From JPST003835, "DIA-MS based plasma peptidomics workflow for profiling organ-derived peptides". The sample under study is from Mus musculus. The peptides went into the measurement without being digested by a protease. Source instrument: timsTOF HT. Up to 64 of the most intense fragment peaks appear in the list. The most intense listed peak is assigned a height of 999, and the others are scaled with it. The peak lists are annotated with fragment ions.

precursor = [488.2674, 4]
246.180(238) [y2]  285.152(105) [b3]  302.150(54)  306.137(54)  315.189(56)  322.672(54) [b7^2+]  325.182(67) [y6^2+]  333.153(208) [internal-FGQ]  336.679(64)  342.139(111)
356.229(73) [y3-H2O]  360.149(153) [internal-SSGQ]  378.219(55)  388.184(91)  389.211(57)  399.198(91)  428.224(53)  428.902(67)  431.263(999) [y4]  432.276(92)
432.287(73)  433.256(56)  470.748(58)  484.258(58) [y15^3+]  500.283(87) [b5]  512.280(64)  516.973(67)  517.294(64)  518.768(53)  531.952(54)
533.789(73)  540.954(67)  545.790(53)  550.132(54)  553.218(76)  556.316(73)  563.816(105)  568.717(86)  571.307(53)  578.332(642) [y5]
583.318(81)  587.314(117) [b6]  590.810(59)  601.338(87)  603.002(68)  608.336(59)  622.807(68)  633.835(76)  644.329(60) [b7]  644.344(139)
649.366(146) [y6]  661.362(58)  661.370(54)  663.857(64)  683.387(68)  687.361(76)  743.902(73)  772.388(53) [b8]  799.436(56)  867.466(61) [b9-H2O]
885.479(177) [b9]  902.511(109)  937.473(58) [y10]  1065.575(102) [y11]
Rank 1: GQVKSSGQLKSGGSAFGQVK (high, 99%)
PTMs: none; Theoretical neutral mass: 1949.0330 Da; Precursor error: +3.8 ppm; Matched intensity: 52%; Cleavages seen: 11 of 19; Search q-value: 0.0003